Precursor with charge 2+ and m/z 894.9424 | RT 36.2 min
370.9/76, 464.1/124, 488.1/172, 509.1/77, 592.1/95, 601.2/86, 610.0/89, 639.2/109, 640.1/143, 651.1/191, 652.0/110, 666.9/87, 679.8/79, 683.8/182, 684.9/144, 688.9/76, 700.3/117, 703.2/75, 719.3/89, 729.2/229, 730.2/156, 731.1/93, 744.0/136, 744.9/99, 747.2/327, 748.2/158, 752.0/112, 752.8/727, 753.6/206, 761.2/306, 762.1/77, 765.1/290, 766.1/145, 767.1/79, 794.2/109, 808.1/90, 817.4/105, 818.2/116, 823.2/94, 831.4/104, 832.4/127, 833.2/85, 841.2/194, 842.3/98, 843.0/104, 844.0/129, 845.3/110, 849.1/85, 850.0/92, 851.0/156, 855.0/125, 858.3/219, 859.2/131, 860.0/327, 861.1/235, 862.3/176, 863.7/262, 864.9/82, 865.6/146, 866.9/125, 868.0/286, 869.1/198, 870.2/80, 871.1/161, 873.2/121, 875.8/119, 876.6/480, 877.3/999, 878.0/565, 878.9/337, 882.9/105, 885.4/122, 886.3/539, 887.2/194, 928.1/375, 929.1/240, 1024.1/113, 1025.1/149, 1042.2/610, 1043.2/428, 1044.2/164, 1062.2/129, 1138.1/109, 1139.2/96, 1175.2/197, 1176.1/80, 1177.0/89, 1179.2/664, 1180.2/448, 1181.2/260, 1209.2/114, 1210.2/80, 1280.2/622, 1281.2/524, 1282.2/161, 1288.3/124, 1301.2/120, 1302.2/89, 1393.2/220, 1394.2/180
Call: GPIQLTHNYNYGQAGR - 99%
Theoretical neutral mass: 1787.8703 Da; Mass error: -0.0 ppm; Explained intensity: 35%; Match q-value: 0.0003; Neutral mass: 1787.870 Da; Order not shown by the fragments: G1-I3, Q13-R16
What each peak is:
488.1 → y5+
651.1 → y6+ +Y
765.1 → y7+ +N
928.1 → y8+ +Y
1042.2 → y9+ +N
1179.2 → y10+ +H
1280.2 → y11+ +T
1393.2 → y12+ +L
761.2 → y13++ +Q
509.1 → b5+
610.0 → b6+ +T
747.2 → b7+ +H
1138.1 → b10+ +NYN
1301.2 → b11+ +Y
679.8 → b12++ +G
592.1 → b6-H2O+
729.2 → b7-H2O+
748.2 → b7+ iso1
766.1 → y7+ iso1
929.1 → y8+ iso1
1043.2 → y9+ iso1
1139.2 → b10+ iso1
1180.2 → y10+ iso1
1281.2 → y11+ iso1
1302.2 → b11+ iso1
1394.2 → y12+ iso1

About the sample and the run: Proteolytic enzyme: trypsin. Peptides were fragmented with CID. Expect fragment mass errors of up to 0.5 m/z.